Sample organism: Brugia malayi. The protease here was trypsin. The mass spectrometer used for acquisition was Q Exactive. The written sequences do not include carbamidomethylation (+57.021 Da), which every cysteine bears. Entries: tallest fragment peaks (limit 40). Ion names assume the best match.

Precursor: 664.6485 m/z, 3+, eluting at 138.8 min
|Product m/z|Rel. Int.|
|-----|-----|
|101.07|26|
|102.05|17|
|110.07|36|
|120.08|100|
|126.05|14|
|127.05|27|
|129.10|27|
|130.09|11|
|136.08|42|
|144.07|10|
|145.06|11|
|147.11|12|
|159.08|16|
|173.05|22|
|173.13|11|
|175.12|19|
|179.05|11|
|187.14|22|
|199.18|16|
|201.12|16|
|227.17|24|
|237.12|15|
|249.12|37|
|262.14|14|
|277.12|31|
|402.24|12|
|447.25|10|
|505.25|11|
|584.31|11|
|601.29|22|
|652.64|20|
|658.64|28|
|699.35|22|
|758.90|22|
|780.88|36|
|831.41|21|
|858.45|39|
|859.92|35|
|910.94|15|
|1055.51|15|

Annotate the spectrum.
mz,ion
136.08,immonium Y
780.88,y13^2+
110.07,immonium H
859.92,y15^2+
658.64,prec-H2O^3+
129.10,y1-H2O
101.07,immonium Q
173.05,b2
699.35,y12^2+
831.41,y14^2+
102.05,immonium E
1055.51,y9
262.14,y2
147.11,y1
145.06,a2
130.09,y1-NH3
584.31,y5
447.25,y4

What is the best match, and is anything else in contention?
GDTGTYTIQVENEHGKDK
Estimated confidence: 99%

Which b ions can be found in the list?
b2.

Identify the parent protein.
non-specific serine/threonine protein kinase (bma-unc-22, A0A0K0JSP5), residues 3526 to 3543.

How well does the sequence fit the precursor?
Theoretical m/z = 664.6483, thus error = +0.2 ppm.

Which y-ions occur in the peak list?
y1, y2, y4, y5, y9, y12, y13, y14 and y15.